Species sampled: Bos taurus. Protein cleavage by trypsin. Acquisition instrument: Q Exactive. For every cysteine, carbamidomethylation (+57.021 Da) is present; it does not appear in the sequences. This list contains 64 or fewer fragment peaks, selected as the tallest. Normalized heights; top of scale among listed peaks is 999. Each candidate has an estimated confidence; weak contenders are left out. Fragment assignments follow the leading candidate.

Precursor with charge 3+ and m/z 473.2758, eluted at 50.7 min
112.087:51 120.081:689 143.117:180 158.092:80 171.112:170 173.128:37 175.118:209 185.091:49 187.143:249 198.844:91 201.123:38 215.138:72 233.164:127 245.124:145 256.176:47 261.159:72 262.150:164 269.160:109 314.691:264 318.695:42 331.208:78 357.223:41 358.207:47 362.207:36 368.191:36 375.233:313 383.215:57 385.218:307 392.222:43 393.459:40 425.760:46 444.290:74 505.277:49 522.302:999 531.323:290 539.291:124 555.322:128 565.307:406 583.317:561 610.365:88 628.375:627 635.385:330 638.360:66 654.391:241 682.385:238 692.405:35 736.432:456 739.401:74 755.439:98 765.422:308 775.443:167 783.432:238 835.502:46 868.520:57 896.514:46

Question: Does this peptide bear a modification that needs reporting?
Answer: Modifications to report: none.

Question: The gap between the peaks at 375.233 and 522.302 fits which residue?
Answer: That is a gap of 147.069, so it matches phenylalanine (F) (residue mass 147.068).

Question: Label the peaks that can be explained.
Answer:
* 522.302 = y(4)
* 120.081 = b(2)-NH3++
* 583.317 = b(5)
* 736.432 = y(6)
* 565.307 = b(5)-H2O
* 635.385 = y(5)
* 375.233 = y(3)
* 765.422 = b(7)-H2O
* 385.218 = b(3)
* 187.143 = int. TI-CO
* 654.391 = a(6)
* 783.432 = b(7)
* 682.385 = b(6)
* 175.118 = y(1)
* 262.150 = y(2)
* 245.124 = y(2)-NH3
* 555.322 = a(5)
* 233.164 = int. IF-CO
* 755.439 = a(7)
* 158.092 = y(1)-NH3
* 215.138 = int. TI
* 261.159 = int. IF
* 868.520 = a(8)
* 383.215 = b(7)-H2O++
* 112.087 = R-NH3 immonium
* 505.277 = y(4)-NH3
* 256.176 = b(2)
* 358.207 = y(3)-NH3
* 835.502 = y(7)
* 896.514 = b(8)
* 392.222 = b(7)++
* 357.223 = a(3)
* 201.123 = int. TV
* 173.128 = int. TV-CO
* 362.207 = int. TIF
* 368.191 = b(3)-NH3

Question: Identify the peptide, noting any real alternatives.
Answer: {"RVEPTVTIFLSR": 0.99}

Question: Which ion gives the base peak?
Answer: It is y(4) at m/z 522.302: the last 4 residues (FLSR), charge 1+.

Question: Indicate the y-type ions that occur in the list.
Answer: y1, y2, y3, y4, y5, y6 and y7.

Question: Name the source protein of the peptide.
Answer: MHC class II antigen (BoLA-DQB, A0A8T9EGZ7), residues 126 to 137.

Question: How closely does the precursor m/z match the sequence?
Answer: That is an error of -2.3 ppm, since the calculated m/z is 473.2769.